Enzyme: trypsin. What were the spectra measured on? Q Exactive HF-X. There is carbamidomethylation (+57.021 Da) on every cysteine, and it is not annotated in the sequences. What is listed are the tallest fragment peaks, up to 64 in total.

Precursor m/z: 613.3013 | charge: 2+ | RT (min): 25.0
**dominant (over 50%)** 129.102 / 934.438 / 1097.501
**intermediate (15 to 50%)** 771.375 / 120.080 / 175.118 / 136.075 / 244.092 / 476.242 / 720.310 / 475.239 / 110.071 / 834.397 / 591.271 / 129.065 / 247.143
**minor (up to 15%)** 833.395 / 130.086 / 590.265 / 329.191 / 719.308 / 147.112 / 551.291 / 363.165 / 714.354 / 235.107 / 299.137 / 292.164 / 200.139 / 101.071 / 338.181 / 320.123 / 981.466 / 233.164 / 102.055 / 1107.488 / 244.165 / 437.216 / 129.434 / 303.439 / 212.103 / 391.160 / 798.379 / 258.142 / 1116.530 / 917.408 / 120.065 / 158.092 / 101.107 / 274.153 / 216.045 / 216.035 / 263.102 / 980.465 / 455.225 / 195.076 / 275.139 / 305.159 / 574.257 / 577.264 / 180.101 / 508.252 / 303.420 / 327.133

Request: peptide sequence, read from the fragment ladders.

The precursor's neutral mass is 1224.588 Da, given m/z 613.3013 and charge 2+.

y series from the C-terminal end, starting value H2O + H+ (19.018):
y1 175.118: +156.100 = R
y? 551.291: +376.173 = an unassigned stretch
y? 714.354: +163.063 = Y
y? 771.375: +57.021 = G
y? 934.438: +163.063 = Y
y? 1097.501: +163.063 = Y
Subtract the last y ion from the whole peptide (MH+): 128.09 = K

Series: b; read from: N-terminus; start: a proton (1.007):
b2 292.164: +291.157 = perhaps K + Y (order unknown)
b3 455.225: +163.061 = Y

What the steps support is KYYGY[gap 376.173]R; they leave the rest open.

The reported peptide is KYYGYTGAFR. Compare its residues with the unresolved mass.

TGAF weighs 376.175, for the gap of 376.173.
Peptide mass: 1224.593 Da (calculated).

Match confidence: 99%
Assignments: 101.071 int GA-CO, 101.107 a1, 120.080 imm. F, 129.065 int GA, 136.075 imm. Y, 158.092 y1-NH3, 175.118 y1, 274.153 b2-H2O, 275.139 b2-NH3, 292.164 b2, 299.137 int YY-CO, 305.159 y2-NH3, 327.133 int YY, 437.216 b3-H2O, 455.225 b3, 551.291 y5, 714.354 y6, 771.375 y7, 917.408 y8-NH3, 934.438 y8, 1097.501 y9